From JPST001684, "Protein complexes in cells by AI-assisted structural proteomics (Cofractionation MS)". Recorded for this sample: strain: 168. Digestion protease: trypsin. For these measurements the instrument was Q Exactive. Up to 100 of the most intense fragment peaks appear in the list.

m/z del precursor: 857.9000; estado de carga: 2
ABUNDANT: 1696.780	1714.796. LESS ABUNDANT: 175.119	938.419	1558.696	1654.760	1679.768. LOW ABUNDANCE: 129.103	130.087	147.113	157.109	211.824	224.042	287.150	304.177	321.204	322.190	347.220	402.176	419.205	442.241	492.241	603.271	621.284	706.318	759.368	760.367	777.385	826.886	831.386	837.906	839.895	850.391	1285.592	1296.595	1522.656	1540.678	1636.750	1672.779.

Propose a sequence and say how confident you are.
FRDWFADRETSER
Est. probability: 99%
Competing matches: none in contention

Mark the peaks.
- y1, 175.119
- y4, 492.241
- y5, 621.284
- y6, 777.385
- y10, 1296.595
- b2, 304.177
- b3, 419.205
- b7, 938.419
- b11^2, 706.318
- b12, 1540.678
- y1-18, 157.109
- y5-18, 603.271
- y6-18, 759.368
- y6-17, 760.367
- b2-17, 287.150
- b3-17, 402.176
- b12-18, 1522.656
- precursor, 1714.796